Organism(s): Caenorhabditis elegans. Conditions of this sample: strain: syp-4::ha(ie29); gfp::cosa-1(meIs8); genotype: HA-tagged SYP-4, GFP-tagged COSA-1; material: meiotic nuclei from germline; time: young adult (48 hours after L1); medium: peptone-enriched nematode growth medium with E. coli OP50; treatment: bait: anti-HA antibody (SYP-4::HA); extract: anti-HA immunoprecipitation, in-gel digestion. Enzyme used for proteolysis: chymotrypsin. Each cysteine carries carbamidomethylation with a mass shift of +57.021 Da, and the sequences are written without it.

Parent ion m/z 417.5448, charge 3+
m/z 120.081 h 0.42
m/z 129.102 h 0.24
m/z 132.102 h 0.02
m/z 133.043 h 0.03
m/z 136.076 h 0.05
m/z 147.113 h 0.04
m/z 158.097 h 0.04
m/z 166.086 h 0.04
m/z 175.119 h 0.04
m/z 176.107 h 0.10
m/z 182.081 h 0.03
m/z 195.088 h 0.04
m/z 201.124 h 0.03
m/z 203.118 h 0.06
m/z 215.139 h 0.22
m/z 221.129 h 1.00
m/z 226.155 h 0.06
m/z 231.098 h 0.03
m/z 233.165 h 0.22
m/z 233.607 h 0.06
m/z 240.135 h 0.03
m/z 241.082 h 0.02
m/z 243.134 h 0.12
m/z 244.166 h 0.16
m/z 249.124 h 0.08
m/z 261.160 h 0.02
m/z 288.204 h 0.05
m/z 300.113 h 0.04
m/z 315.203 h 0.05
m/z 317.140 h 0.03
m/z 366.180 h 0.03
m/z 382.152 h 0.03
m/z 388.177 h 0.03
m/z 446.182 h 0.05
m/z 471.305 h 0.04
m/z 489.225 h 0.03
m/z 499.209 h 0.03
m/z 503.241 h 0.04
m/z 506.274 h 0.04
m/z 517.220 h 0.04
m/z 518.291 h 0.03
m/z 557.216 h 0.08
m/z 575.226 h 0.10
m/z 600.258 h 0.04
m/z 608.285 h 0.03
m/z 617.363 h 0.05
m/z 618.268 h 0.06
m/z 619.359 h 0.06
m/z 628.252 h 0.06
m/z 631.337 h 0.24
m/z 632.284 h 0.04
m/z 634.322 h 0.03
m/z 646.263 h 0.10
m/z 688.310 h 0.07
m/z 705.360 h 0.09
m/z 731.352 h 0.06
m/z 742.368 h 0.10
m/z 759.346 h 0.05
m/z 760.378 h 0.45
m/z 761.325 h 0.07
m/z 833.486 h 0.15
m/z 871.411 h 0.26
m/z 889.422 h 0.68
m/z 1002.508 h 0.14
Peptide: TFIEECRAPK
Assignment confidence: 99%
Elemental formula: C54H87N15O17S
Share of listed intensity explained: 71%
Cleavages seen: 8 of 9
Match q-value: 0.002
Source protein: T-complex protein 1 subunit zeta (cct-6, P46550)
Protein positions: 365-374
Peptide ends: one end was not made by the enzyme
Residues the ladder does not order: T1-F2
Labelled peaks: y1 at 147.113; y2 at 244.166; y3 at 315.203; y4 at 471.305; y5 at 631.337; y6 at 760.378; y7 at 889.422; y8 at 1002.508; b2 at 249.124; y1-H2O at 129.102; y2-H2O at 226.155; y6-H2O at 742.368; y7-H2O at 871.411; a2 at 221.129; int(IE-CO) at 215.139; int(FI-CO) at 233.165; int(IE) at 243.134; int(FI) at 261.160; int(CR) at 317.140; int(CRA) at 388.177; int(ECR) at 446.182; int(ECRA) at 517.220; int(EECR) at 575.226; immonium F at 120.081; immonium C(cam) at 133.043